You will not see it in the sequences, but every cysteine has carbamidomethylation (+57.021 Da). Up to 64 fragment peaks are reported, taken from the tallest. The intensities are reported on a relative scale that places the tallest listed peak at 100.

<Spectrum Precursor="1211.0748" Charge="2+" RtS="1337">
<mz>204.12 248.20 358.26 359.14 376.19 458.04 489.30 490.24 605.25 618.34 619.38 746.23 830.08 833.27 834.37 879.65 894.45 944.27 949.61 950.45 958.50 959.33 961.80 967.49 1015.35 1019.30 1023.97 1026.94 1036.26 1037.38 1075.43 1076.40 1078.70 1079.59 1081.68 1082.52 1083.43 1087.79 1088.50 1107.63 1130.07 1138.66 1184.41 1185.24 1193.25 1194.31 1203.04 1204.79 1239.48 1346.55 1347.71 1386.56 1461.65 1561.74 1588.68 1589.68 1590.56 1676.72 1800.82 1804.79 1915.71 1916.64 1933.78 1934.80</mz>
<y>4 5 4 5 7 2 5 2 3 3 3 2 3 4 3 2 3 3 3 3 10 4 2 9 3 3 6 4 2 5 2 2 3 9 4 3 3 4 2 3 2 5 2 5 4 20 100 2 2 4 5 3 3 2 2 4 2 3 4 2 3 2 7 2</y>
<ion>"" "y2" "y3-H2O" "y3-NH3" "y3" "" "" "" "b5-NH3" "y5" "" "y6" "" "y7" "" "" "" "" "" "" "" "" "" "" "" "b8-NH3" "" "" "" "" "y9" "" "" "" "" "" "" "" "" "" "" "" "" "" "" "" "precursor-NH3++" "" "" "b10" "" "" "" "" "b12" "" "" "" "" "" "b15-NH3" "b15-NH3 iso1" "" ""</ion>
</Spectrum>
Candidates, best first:
1) QLQHDREEFYNQSQELQTK, probability 99%
Calculated mass: 2420.1357 Da
Precursor error: -0.3 ppm
Cleavages seen: 6 of 18
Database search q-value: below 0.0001
Taxon: Homo sapiens
Neutral mass: 2420.135 Da
Order not fixed by the main ion series: Q1-Y10, N11-Q12, E15-L16, T18-K19

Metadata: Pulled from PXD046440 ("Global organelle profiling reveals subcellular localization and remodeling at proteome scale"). Species in the dataset: Homo sapiens and Human coronavirus OC43. Recorded for this sample: strain: HEK293; material: cells. The digestion used trypsin. Spectra were recorded on Orbitrap Fusion Lumos using HCD fragmentation. The fragment scans are low resolution (about ±0.5 m/z).